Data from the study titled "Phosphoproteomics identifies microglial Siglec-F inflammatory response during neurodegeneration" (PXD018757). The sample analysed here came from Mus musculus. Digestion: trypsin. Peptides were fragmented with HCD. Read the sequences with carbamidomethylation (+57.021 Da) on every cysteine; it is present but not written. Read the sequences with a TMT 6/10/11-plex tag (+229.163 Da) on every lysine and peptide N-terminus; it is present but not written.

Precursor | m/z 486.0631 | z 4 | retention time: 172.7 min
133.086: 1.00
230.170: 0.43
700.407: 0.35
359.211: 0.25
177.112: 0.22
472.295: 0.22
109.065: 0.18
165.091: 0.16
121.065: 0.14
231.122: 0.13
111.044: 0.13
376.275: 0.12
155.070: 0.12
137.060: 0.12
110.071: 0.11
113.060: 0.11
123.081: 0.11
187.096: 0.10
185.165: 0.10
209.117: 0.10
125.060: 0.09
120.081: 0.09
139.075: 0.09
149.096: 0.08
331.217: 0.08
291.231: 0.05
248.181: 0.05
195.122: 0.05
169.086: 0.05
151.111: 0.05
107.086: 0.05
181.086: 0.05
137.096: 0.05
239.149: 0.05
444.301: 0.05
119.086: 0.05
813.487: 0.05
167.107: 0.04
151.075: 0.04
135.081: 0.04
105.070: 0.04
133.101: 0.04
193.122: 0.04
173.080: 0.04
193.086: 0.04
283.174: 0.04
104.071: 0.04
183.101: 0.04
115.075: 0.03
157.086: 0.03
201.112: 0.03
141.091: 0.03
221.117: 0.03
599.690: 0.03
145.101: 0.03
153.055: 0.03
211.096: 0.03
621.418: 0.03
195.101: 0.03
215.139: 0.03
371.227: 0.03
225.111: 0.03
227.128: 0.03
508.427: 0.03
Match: EIIDLVLDRIRK
How sure: 0.90
Alternatives: none
Calculated mass: 1940.2188 Da
Error: +2.3 ppm
Bond coverage: 5 of 11
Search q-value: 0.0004
Measured neutral mass: 1940.223 Da
Peak assignments:
133.086: 1.00 unknown
230.170: 0.43 tag ion
700.407: 0.35 b4
359.211: 0.25 b1
177.112: 0.22 unknown
472.295: 0.22 b2
109.065: 0.18 unknown
165.091: 0.16 unknown
121.065: 0.14 unknown
231.122: 0.13 unknown
111.044: 0.13 unknown
376.275: 0.12 y1
155.070: 0.12 unknown
137.060: 0.12 unknown
110.071: 0.11 unknown
113.060: 0.11 unknown
123.081: 0.11 unknown
187.096: 0.10 unknown
185.165: 0.10 unknown
209.117: 0.10 unknown
125.060: 0.09 unknown
120.081: 0.09 unknown
139.075: 0.09 unknown
149.096: 0.08 unknown
331.217: 0.08 a1
291.231: 0.05 unknown
248.181: 0.05 unknown
195.122: 0.05 unknown
169.086: 0.05 unknown
151.111: 0.05 unknown
107.086: 0.05 unknown
181.086: 0.05 unknown
137.096: 0.05 unknown
239.149: 0.05 unknown
444.301: 0.05 a2
119.086: 0.05 unknown
813.487: 0.05 b5
167.107: 0.04 unknown
151.075: 0.04 unknown
135.081: 0.04 unknown
105.070: 0.04 unknown
133.101: 0.04 unknown
193.122: 0.04 unknown
173.080: 0.04 unknown
193.086: 0.04 unknown
283.174: 0.04 unknown
104.071: 0.04 unknown
183.101: 0.04 unknown
115.075: 0.03 unknown
157.086: 0.03 unknown
201.112: 0.03 unknown
141.091: 0.03 unknown
221.117: 0.03 unknown
599.690: 0.03 unknown
145.101: 0.03 unknown
153.055: 0.03 unknown
211.096: 0.03 unknown
621.418: 0.03 y8++
195.101: 0.03 unknown
215.139: 0.03 unknown
371.227: 0.03 unknown
225.111: 0.03 unknown
227.128: 0.03 unknown
508.427: 0.03 unknown